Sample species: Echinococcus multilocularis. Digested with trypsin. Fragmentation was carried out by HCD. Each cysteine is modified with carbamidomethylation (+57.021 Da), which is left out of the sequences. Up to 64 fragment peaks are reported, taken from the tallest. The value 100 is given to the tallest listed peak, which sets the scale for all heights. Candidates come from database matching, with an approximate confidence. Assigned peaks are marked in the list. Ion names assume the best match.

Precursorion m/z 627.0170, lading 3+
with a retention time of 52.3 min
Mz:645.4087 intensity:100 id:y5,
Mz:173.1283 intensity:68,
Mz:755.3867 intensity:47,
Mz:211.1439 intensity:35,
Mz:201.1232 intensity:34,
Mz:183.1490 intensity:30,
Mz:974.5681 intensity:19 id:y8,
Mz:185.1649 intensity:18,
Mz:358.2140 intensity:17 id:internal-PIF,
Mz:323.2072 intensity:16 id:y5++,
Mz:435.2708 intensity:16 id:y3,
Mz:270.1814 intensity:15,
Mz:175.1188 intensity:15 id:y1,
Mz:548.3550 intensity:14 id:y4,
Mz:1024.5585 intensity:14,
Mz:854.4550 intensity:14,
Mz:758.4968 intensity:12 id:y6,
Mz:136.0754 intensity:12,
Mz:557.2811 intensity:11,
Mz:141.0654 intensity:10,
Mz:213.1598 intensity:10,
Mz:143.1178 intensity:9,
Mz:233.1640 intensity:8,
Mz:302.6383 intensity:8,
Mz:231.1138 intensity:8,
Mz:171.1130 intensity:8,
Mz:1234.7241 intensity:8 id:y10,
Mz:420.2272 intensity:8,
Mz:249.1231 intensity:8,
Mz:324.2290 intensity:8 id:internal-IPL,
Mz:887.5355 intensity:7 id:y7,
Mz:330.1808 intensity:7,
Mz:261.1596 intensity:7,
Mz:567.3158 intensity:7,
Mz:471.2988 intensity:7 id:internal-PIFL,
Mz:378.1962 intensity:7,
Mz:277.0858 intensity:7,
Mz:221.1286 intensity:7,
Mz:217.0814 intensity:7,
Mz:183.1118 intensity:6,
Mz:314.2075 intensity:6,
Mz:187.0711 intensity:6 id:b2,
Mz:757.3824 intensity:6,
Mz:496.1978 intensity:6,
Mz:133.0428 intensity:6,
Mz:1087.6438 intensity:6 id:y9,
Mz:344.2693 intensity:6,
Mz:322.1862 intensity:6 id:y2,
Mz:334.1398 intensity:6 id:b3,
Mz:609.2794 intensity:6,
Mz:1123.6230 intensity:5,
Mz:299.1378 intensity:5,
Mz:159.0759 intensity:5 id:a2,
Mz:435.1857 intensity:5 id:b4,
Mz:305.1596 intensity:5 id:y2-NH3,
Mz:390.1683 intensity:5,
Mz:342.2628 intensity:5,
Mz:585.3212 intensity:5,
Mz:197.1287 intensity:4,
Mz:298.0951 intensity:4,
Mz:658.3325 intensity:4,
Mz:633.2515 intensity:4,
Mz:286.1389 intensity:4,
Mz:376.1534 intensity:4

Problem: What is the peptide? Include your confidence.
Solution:
#1 ADFTPIFLSEIPLLFR (99%)

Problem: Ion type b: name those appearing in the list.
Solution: b2, b3 and b4.

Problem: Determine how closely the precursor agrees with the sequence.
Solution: The calculated m/z equals 627.0170; accordingly, the error equals 0.0 ppm.

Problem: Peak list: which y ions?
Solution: y1, y2, y3, y4, y5, y6, y7, y8, y9 and y10.